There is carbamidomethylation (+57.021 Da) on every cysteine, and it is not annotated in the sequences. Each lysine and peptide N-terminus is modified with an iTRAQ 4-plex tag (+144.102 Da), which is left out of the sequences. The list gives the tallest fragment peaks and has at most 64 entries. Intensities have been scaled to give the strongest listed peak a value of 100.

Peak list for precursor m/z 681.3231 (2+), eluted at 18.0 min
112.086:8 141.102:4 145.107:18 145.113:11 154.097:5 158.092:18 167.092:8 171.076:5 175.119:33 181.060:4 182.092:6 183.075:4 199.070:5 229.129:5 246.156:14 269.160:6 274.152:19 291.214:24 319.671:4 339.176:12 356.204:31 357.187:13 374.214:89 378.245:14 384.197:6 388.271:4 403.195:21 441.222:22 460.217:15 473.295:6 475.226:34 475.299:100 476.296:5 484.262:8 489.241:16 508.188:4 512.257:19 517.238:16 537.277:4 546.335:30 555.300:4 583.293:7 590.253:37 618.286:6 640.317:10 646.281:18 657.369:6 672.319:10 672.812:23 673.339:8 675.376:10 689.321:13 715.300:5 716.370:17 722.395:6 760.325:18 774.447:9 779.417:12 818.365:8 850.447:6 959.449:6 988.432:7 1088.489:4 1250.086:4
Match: EEGGENLDQAR
Conf.: very strong
Chemical formula: C51[13C]3H88N17[15N]O23 | Theoretical neutral mass: 1360.6341 Da | Mass error: -1.8 ppm | Share of listed intensity explained: 44% | Bond coverage: 10 of 10 | Protein: Annexin A6 (ANXA6, P08133) | Protein positions: 510-520
Peak identities: 374.21 y(3); 175.12 y(1); 356.20 y(3)-H2O; 672.81 precursor-NH3 2+; 403.20 b(2); 274.15 b(1); 646.28 b(5); 760.33 b(6); 158.09 y(1)-NH3; 716.37 y(6); 489.24 y(4); 517.24 b(4); 460.22 b(3); 246.16 y(2); 357.19 y(3)-NH3; 672.32 precursor-H2O 2+; 112.09 immonium R-NH3; 988.43 b(8); 618.29 a(5); 959.45 y(9); 229.13 y(2)-NH3; 1088.49 y(10)

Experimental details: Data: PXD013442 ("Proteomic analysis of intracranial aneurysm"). In terms of species, the sample is from Homo sapiens. Sample conditions: material: brain vessel tissue; groups in itraq mix: control and three intracranial aneurysm subgroups (pooled). The digest was prepared with trypsin. These are HCD spectra acquired on LTQ Orbitrap.